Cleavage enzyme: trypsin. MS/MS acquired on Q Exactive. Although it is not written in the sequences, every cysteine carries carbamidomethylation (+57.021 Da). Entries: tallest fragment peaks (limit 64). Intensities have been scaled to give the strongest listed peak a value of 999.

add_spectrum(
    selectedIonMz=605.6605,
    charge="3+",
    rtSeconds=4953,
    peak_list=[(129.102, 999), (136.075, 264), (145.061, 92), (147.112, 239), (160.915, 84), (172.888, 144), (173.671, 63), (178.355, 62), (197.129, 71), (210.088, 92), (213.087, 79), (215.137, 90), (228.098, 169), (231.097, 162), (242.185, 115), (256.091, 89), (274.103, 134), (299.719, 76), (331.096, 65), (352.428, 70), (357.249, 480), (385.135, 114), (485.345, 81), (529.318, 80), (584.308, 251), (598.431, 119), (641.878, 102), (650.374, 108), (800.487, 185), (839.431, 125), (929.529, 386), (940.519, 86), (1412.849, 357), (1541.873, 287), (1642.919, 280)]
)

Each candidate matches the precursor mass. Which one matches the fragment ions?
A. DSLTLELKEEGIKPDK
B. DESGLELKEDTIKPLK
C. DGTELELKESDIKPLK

C

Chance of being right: 99%
Ions assigned:
ion	m/z
y1-H2O	129.102
y3	357.249
y8	929.529
y12	1412.849
y13	1541.873
y14	1642.919
y1	147.112
y7	800.487
int(TE)	231.097
b3	274.103
y5	598.431
y2-H2O	242.185
b4-H2O	385.135
y11++	650.374
y11-NH3++	641.878
a2	145.061
b3-H2O	256.091
y4	485.345
y9++	529.318
int(TE-H2O)	213.087
y5++	299.719